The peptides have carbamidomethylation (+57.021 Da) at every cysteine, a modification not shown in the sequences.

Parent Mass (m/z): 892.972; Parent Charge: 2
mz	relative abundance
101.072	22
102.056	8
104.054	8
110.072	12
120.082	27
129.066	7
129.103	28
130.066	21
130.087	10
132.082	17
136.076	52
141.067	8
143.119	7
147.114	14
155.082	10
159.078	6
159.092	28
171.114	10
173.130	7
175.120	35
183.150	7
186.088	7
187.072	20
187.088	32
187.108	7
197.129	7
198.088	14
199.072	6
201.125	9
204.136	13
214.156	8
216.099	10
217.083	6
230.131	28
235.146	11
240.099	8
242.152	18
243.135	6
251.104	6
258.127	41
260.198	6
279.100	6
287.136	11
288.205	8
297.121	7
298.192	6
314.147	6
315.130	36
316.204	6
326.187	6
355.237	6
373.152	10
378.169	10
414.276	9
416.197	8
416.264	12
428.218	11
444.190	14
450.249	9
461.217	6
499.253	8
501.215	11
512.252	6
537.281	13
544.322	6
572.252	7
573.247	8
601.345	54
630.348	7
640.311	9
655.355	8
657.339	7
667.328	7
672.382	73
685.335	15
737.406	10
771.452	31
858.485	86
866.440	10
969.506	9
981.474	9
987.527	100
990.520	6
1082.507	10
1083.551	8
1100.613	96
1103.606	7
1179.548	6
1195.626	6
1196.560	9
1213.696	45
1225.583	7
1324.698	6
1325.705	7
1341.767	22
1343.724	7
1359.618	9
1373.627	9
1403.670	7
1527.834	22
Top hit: AWGEQLLESVAGQQIR
Probability: 0.99
Next best: none close
Modifications: none; Explained intensity: 62%; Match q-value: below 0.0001; Species: Candida albicans; Measured neutral mass: 1783.929 Da; Residues whose order the peaks leave open: A1-W2, G3-E4
Peak assignments:
175.120 → y(1)
288.205 → y(2)
416.264 → y(3)
544.322 → y(4)
601.345 → y(5)
672.382 → y(6)
771.452 → y(7)
858.485 → y(8)
987.527 → y(9)
1100.613 → y(10)
1213.696 → y(11)
1341.767 → y(12)
1527.834 → y(14)
258.127 → b(2)
444.190 → b(4)
572.252 → b(5)
685.335 → b(6)
655.355 → y(6)-NH3
667.328 → b(6)-H2O
230.131 → a(2)
416.197 → a(4)
657.339 → a(6)
129.066 → internal AG
143.119 → internal VA-CO
159.078 → internal GE-CO
171.114 → internal VA
186.088 → internal GQ
187.072 → internal GE
187.108 → internal SV
199.072 → internal ES-H2O
214.156 → internal QL-CO
217.083 → internal ES
242.152 → internal QL
243.135 → internal LE
297.121 → internal GEQ-H2O
314.147 → internal GQQ
315.130 → internal GEQ
355.237 → internal QLL
373.152 → internal WGE
428.218 → internal GEQL
501.215 → internal WGEQ
101.072 → imm Q
102.056 → imm E
159.092 → imm W

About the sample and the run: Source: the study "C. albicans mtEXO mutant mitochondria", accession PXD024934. The sample derives from Candida albicans. Sample details: material: isolated mitochondria; extract: FASP trypsin digest. Protein cleavage by trypsin. Fragmentation: HCD; instrument: LTQ Orbitrap Elite.